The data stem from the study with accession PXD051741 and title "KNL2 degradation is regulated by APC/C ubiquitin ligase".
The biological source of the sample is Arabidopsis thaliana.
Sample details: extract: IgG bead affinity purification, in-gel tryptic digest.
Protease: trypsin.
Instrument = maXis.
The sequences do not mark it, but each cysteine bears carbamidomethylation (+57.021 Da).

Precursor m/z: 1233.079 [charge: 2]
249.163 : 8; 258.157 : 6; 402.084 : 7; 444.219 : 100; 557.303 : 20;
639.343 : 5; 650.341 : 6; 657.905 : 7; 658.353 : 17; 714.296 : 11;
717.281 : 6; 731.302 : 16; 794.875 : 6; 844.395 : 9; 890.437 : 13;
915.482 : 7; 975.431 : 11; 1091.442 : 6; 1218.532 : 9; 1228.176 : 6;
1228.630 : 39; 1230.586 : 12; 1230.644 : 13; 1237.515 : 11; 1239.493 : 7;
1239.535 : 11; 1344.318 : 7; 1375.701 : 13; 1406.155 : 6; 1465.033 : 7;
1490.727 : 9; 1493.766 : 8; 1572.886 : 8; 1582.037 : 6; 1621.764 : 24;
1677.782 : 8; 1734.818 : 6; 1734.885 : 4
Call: GNEMAEVLMDFPQLTMTLPDGR
Assignment confidence: 0.90
Calculated mass: 2464.1437 Da | Share of listed intensity explained: 60% | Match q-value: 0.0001 | Stretches of unproven order: G1-V7, P12-L14, T15-M16, P19-R22
Explained peaks:
mz,ion
444.219,y4
557.303,y5
658.353,y6
731.302,b7
844.395,b8
890.437,y8
975.431,b9
1228.630,y11
1237.515,b11
1375.701,y12
1490.727,y13
1621.764,y14